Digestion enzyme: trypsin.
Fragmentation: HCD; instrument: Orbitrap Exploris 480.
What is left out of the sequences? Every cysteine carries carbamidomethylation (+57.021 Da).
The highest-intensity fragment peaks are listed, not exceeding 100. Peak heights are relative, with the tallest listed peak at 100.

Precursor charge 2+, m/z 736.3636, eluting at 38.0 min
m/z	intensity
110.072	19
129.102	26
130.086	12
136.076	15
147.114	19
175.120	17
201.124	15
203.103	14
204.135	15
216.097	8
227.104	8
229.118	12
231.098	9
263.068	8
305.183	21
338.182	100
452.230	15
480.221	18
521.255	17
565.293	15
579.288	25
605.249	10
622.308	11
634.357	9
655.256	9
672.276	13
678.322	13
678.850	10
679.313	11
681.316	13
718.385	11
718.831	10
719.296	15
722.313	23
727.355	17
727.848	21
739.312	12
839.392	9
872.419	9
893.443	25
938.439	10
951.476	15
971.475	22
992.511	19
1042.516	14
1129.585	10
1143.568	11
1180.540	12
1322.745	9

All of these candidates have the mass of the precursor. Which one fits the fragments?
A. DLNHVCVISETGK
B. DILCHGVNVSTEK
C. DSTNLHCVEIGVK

DLNHVCVISETGK, candidate A. How many b and y ions match? 15 for A, 4 for B and 2 for C.

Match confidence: 99%
Interpreted peaks:
- y1-H2O+, 129.102
- b5+, 579.288
- y8+, 893.443
- y3+, 305.183
- prec-NH3++, 727.848
- y9+, 992.511
- Imm-H, 110.072
- y1+, 147.114
- b4+, 480.221
- prec-H2O++, 727.355
- y5+, 521.255
- y2+, 204.135
- b8+, 951.476
- a2+, 201.124
- y10++, 565.293
- a4+, 452.230
- int. ET-CO, 203.103
- b2+, 229.118
- b6+, 739.312
- y1-NH3+, 130.086
- y11++, 622.308
- y10+, 1129.585
- y12++, 678.850
- int. ET, 231.098